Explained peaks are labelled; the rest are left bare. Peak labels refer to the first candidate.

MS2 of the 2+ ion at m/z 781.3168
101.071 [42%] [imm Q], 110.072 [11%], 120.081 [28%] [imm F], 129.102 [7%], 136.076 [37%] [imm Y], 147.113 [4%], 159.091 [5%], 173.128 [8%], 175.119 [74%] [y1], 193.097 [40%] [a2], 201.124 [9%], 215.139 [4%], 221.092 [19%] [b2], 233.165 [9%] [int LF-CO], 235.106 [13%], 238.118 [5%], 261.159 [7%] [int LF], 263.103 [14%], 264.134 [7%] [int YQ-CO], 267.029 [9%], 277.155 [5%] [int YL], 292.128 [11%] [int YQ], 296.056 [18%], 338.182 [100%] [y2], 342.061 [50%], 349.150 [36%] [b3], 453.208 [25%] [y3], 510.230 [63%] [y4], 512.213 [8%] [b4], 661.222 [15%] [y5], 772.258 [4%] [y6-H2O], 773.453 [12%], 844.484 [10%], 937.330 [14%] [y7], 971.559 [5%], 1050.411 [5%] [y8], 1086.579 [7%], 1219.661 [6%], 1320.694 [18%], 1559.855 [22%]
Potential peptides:
1. GYQYLFEC[Trioxidation]GDYR: fairly high
Error: -0.0 ppm
Backbone bonds with an ion: 9 of 11
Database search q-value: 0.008
From protein: Beta-crystallin B1 (crybb1, Q6DGZ8)
Taxon: Danio rerio
Observed mass: 1560.619 Da

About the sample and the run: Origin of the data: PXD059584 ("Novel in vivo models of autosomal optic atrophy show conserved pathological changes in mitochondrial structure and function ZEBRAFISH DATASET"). Sample species: Danio rerio. Recorded for this sample: material: larval heads. The peptides come from proteins digested with trypsin. Acquisition instrument: Q Exactive. Fragments with a clear isotope pattern were recalculated as singly charged ions.